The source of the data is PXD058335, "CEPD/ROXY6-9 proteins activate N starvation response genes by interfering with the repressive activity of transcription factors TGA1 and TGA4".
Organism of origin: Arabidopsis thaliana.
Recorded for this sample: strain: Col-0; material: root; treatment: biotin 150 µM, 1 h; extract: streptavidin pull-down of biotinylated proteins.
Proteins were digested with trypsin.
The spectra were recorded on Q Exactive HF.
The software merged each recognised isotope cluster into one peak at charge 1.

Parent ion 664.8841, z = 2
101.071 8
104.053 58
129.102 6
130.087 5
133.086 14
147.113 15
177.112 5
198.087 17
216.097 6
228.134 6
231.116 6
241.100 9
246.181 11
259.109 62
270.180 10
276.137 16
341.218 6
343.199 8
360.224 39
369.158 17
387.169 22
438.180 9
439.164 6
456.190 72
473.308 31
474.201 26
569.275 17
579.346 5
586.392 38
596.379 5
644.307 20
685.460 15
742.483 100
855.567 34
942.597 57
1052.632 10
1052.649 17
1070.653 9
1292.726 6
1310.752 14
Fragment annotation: 101.071 is immonium Q, 104.053 is immonium M, 129.102 is y1-H2O, 130.087 is y1-NH3, 147.113 is y1, 198.087 is int QS-H2O, 216.097 is int QS, 228.134 is int LN, 231.116 is a2, 241.100 is b2-H2O, 246.181 is y2, 259.109 is b2, 270.180 is int LGV, 341.218 is int LLN, 343.199 is y3-NH3, 360.224 is y3, 369.158 is b3-H2O, 387.169 is b3, 456.190 is b4-H2O, 473.308 is y4, 474.201 is b4, 569.275 is b5-H2O, 586.392 is y5, 644.307 is b6, 685.460 is y6, 742.483 is y7, 855.567 is y8, 942.597 is y9, 1052.649 is y10-H2O, 1070.653 is y10
ID: (fo)-VMQSLGVLLNVK
How sure: 90%
Molecular formula: C59H105N15O17S
Error: +0.2 ppm